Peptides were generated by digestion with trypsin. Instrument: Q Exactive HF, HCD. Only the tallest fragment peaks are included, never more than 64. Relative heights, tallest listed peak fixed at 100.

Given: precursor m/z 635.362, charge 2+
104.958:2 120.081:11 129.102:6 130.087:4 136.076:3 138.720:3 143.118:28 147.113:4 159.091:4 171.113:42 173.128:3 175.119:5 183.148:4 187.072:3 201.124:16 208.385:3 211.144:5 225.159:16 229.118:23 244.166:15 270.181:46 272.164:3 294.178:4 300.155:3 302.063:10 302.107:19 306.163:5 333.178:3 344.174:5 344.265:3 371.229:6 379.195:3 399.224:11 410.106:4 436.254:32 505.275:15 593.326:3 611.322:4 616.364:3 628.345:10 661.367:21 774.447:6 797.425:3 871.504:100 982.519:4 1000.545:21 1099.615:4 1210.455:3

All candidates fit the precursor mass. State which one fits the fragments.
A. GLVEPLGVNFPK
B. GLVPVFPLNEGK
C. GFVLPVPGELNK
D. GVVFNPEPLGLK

Option A, GLVEPLGVNFPK.

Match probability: 0.99
Matched peaks:
120.081 immonium F
129.102 y1-H2O
130.087 y1-NH3
143.118 a2
147.113 y1
171.113 b2
183.148 internal PL-CO
201.124 internal VE-CO
211.144 internal PL
229.118 internal VE
244.166 y2
270.181 b3
371.229 a4
399.224 b4
436.254 y8²⁺
505.275 y4
628.345 internal PLGVNF
661.367 y6
774.447 y7
871.504 y8
1000.545 y9
1099.615 y10